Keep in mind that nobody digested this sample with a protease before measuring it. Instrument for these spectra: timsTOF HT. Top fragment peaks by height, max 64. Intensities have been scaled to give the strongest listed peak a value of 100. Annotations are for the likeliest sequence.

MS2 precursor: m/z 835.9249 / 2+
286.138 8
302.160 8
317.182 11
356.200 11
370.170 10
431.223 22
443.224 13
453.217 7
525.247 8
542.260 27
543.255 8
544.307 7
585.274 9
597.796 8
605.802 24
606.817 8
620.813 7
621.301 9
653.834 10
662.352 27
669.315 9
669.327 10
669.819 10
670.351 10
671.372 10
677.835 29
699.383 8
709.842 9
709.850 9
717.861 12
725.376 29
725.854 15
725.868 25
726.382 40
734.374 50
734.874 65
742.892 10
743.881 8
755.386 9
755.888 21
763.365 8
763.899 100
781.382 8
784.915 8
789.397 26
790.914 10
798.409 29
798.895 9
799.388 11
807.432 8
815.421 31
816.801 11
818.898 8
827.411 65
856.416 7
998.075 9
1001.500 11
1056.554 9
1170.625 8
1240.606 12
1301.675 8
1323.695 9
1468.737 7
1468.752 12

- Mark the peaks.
  317.182 [y(3)] | 370.170 [b(4)] | 431.223 [y(4)] | 453.217 [b(5)-H2O] | 542.260 [b(6)] | 544.307 [y(5)] | 620.813 [b(13)++] | 669.315 [b(14)-NH3++] | 669.819 [b(14)-NH3++ isotope] | 670.351 [b(7)] | 677.835 [b(14)++] | 725.376 [b(15)-H2O++] | 725.868 [b(15)-NH3++] | 734.374 [b(15)++] | 734.874 [b(15)++ isotope] | 755.386 [y(15)-NH3++] | 763.899 [y(15)++] | 781.382 [b(8)-H2O] | 789.397 [b(16)-H2O++] | 798.409 [b(16)++] | 798.895 [y(16)-NH3++] | 799.388 [b(8)] | 815.421 [y(8)] | 827.411 [prec-NH3++] | 856.416 [b(9)] | 1001.500 [y(10)] | 1240.606 [b(13)] | 1301.675 [y(13)]

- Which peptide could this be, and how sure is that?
  GSPQTAKEGPSSLNLQG
Match confidence: very strong, 99%

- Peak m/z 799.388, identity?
  The m/z 799.388 peak is b(8), meaning the first 8 residues (GSPQTAKE), charge 1+.